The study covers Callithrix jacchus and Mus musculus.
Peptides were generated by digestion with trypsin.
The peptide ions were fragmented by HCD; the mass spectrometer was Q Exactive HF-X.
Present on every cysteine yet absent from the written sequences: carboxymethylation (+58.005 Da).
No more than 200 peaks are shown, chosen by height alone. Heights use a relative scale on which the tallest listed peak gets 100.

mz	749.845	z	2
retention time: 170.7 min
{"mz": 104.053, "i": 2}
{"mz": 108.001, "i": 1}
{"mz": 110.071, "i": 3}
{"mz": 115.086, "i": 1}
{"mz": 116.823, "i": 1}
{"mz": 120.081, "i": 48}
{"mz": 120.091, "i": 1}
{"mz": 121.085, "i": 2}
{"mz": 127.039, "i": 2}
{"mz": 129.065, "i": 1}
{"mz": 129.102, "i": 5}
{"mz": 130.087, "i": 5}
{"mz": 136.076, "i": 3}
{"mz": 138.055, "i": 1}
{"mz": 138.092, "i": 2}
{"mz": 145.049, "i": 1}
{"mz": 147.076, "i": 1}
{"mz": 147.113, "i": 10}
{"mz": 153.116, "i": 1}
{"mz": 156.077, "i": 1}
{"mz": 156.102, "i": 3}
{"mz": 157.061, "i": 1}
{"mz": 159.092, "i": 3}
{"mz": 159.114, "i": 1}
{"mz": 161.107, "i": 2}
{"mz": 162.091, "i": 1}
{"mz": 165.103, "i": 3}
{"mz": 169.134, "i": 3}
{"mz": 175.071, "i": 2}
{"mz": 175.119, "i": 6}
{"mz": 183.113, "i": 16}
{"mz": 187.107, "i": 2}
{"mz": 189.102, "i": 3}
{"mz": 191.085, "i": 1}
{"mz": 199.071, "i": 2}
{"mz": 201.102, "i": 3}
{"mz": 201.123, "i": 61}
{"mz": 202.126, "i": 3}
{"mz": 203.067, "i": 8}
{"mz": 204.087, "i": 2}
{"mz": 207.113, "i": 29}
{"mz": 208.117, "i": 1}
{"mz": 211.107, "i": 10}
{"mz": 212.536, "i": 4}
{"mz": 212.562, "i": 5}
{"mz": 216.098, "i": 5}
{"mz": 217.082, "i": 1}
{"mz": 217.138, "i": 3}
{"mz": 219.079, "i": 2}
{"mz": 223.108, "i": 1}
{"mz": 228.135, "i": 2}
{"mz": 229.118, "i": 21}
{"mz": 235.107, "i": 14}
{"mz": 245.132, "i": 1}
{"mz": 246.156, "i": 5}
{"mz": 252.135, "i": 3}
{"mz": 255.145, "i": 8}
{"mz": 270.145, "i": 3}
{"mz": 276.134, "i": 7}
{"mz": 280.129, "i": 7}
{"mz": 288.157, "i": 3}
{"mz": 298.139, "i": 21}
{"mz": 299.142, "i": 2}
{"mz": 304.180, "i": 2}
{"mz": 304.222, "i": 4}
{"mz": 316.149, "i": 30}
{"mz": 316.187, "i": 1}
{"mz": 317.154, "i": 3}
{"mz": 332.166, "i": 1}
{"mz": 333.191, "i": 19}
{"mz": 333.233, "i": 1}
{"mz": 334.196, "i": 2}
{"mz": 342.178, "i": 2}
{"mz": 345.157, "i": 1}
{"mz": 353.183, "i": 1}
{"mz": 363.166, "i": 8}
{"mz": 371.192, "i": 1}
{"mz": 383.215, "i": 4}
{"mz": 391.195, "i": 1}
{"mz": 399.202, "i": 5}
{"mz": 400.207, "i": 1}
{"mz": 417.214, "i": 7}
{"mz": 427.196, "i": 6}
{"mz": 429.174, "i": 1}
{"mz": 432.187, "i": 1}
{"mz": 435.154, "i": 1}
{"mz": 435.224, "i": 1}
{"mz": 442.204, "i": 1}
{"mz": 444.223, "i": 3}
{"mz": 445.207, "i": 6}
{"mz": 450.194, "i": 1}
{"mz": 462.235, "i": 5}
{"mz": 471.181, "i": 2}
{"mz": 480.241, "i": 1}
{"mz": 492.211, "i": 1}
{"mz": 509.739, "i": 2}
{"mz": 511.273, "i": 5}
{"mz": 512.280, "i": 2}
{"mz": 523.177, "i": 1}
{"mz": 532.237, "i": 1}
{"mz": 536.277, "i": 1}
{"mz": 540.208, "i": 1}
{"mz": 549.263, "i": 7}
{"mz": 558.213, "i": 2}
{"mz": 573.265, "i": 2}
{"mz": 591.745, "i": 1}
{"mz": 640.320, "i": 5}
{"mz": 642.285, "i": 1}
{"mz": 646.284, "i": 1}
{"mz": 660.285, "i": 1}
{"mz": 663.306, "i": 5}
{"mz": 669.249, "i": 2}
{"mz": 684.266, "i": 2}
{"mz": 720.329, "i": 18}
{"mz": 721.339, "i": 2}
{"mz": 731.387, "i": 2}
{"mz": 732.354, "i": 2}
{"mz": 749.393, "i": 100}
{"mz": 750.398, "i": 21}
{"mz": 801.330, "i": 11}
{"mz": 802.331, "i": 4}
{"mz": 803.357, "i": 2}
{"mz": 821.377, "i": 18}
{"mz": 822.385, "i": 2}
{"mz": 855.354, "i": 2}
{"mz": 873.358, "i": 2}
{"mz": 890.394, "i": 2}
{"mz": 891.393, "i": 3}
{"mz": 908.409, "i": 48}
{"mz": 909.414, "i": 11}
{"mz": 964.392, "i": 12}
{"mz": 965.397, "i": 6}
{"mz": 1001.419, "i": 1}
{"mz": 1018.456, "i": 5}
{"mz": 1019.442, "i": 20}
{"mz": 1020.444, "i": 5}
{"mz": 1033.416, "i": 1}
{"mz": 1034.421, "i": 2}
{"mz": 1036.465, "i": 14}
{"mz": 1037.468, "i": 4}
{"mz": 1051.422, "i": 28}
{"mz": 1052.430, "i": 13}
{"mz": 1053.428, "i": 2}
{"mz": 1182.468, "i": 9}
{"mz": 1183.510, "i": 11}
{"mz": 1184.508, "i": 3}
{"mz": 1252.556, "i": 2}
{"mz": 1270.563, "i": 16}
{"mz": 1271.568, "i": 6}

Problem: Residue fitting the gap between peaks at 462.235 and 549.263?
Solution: The gap equals 87.028 and corresponds to serine (S), which has a residue mass of 87.032.

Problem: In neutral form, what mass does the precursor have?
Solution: M = (m/z − 1.00728) × 2 = 1497.675 Da.

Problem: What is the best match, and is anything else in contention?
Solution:
1. EVSFQSTGNSEWK (confidence 99%)

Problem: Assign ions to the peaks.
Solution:
201.12 → a2
908.41 → y8
120.08 → Imm-F
316.15 → b3
207.11 → internal SF-CO
298.14 → b3-H2O
229.12 → b2
1019.44 → b10-H2O
333.19 → y2
821.38 → y7
720.33 → y6
1270.56 → y11
1036.47 → y9
235.11 → internal SF
909.41 → y8 isotope
211.11 → b2-H2O
147.11 → y1
363.17 → internal SFQ
276.13 → internal FQ
549.26 → y4
1271.57 → y11 isotope
445.21 → b4-H2O
129.10 → y1-H2O
462.24 → y3
1018.46 → y9-H2O
216.10 → internal QS
1020.44 → b10-H2O isotope
130.09 → y1-NH3
663.31 → y5
1037.47 → y9 isotope
317.15 → b3 isotope
202.13 → a2 isotope
444.22 → y3-H2O
288.16 → a3
159.09 → Imm-W
822.39 → y7 isotope
121.09 → Imm-F isotope
890.39 → y8-H2O
187.11 → internal VS
299.14 → b3-H2O isotope
721.34 → y6 isotope
573.27 → b5-H2O
199.07 → internal SE-H2O
334.20 → y2 isotope
1252.56 → y11-H2O
345.16 → internal SFQ-H2O
646.28 → y5-NH3
450.19 → internal SFQS
208.12 → internal SF-CO isotope
532.24 → y4-NH3
217.08 → internal SE
159.11 → internal VS-CO

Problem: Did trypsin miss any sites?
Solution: It has none.